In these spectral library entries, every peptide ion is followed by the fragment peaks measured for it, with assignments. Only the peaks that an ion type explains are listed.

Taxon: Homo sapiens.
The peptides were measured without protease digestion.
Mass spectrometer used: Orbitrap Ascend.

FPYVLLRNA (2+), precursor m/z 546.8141
1092.623 | 55 "precursor"
945.554 | 100 "y8"
848.500 | 94 "y7"
685.434 | 50 "y6"
586.370 | 49 "y5"
507.260 | 6 "b4"
360.197 | 9 "y3"
261.123 | 8 "internal PY"
245.129 | 14 "b2"
233.129 | 16 "internal PY-CO"
217.133 | 24 "a2"
136.076 | 27 "immonium Y"
120.081 | 23 "immonium F"
How sure: 99%

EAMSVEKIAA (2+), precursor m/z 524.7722
888.446 | 35 "b8"
870.440 | 100 "b8-H2O"
848.458 | 34 "y8"
830.439 | 27 "y8-H2O"
757.353 | 33 "b7-H2O"
717.416 | 75 "y7"
630.385 | 46 "y6"
531.315 | 88 "y5"
516.261 | 29 "precursor-NH3²⁺"
444.245 | 26 "internal SVEK"
442.268 | 22 "internal EKIA"
402.274 | 26 "y4"
401.149 | 38 "b4-H2O"
371.230 | 35 "internal EKI"
314.117 | 58 "b3-H2O"
201.087 | 64 "b2"
183.076 | 31 "b2-H2O"
173.092 | 72 "a2"
How sure: 99%

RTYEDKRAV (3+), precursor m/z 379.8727
1137.600 | 100 "precursor"
588.349 | 20 "y5"
550.260 | 17 "b4"
473.321 | 27 "y4"
421.222 | 35 "b3"
345.224 | 12 "y3"
294.676 | 14 "y5²⁺"
258.157 | 17 "b2"
136.076 | 22 "immonium Y"
How sure: 99%